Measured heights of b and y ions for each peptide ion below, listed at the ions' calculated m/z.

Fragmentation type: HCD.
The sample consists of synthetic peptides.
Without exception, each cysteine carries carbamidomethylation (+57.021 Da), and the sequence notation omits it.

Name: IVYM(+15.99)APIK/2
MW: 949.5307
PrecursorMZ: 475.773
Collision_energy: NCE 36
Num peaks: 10
147.113 206 y1
213.160 170 b2
260.197 89 y2
357.250 999 y3
369.696 14 y6 2+
376.223 10 b3
428.287 488 y4
575.322 140 y5
738.385 505 y6
837.454 160 y7

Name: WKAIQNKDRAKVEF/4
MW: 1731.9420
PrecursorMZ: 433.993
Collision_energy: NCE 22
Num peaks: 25
166.086 265 y1
295.129 10 y2
314.184 18 b5 2+
315.182 40 b2
369.537 12 y9 3+
371.206 11 b6 2+
375.219 67 y6 2+
380.881 9 b9 3+
386.219 40 b3
412.223 21 y10 3+
432.732 54 y7 2+
449.917 55 y11 3+
473.597 999 y12 3+
480.281 33 b12 3+
492.767 33 b8 2+
496.780 62 y8 2+
499.303 20 b4
516.295 894 y13 3+
523.295 431 b13 3+
553.801 228 y9 2+
617.831 92 y10 2+
627.361 111 b5
670.383 8 b11 2+
674.373 32 y11 2+
709.891 32 y12 2+

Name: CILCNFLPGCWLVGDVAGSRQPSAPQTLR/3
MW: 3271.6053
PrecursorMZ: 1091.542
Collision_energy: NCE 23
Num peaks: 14
175.119 59 y1
274.122 129 b2
387.206 57 b3
808.348 67 b6
820.429 71 y16 2+
921.432 61 b7
1176.598 999 y22 2+
1202.572 29 b21 2+
1233.140 215 y23 2+
1306.674 110 y24 2+
1363.695 135 y25 2+
1443.711 100 y26 2+
1500.253 87 y27 2+
1549.754 31 b28 2+

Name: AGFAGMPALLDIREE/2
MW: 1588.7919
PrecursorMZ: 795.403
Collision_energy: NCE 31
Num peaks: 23
129.066 5 b2
148.060 10 y1
276.134 161 b3
277.103 3 y2
347.171 31 b4
404.193 120 b5
433.204 90 y3
528.290 97 y9 2+
535.233 92 b6
546.288 236 y4
593.810 13 y10 2+
632.286 4 b7
661.315 82 y5
703.323 8 b8
774.399 78 y6
816.407 8 b9
887.483 56 y7
929.491 5 b10
958.520 49 y8
1055.573 999 y9
1186.614 56 y10
1243.635 150 y11
1314.672 40 y12

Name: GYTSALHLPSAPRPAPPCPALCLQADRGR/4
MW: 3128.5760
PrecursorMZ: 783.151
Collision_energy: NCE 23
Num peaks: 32
130.085 27 y3 3+
175.119 35 y1
194.624 196 y3 2+
221.092 89 b2
322.140 74 b3
388.242 24 y3
480.209 84 b5
537.601 23 y14 3+
593.293 73 b6
625.317 25 b18 3+
676.359 87 b13 2+
678.016 31 y18 3+
701.695 24 y19 3+
702.364 41 y6
730.352 216 b7
730.706 26 y20 3+
763.056 971 y21 3+
772.386 92 b22 3+
800.751 501 y22 3+
805.898 34 y14 2+
841.417 24 y15 2+
843.436 260 b8
846.437 999 y23 3+
884.132 416 y24 3+
889.943 73 y16 2+
907.811 143 y25 3+
936.822 178 y26 3+
937.473 330 b18 2+
970.504 160 y27 3+
1027.521 59 b10
1144.081 31 y21 2+
1371.678 83 b26 2+

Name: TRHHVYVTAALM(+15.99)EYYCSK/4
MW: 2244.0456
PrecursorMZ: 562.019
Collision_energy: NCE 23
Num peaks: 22
147.113 30 y1
234.145 54 y2
316.175 23 b5 2+
394.175 77 y3
417.232 32 b11 3+
447.241 61 b7 2+
466.243 166 b12 3+
497.764 63 b8 2+
498.694 175 y7 2+
509.258 23 b13 3+
532.274 33 b4
533.283 234 b9 2+
555.236 33 y8 2+
557.239 294 y4
568.802 999 b10 2+
625.344 508 b11 2+
698.861 110 b12 2+
720.302 224 y5
763.383 190 b13 2+
849.345 354 y6
996.380 111 y7
1136.596 20 b10

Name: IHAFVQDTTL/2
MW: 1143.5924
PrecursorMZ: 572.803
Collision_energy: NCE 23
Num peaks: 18
132.102 417 y1
233.150 999 y2
251.150 238 b2
322.187 118 b3
334.197 63 y3
348.695 62 b6 2+
406.208 126 b7 2+
449.224 63 y4
456.732 387 b8 2+
469.256 151 b4
507.256 190 b9 2+
568.324 415 b5
577.283 117 y5
696.383 408 b6
811.410 448 b7
894.457 438 y8
912.457 885 b8
1013.505 444 b9

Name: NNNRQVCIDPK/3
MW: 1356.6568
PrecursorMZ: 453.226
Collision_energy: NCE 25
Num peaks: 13
147.113 169 y1
229.093 41 b2
244.166 999 y2
314.152 38 b5 2+
472.277 52 y4
508.271 36 y8 2+
557.757 39 b9 2+
565.293 120 y9 2+
622.314 142 y10 2+
627.296 260 b5
632.307 170 y5
726.364 161 b6
886.395 102 b7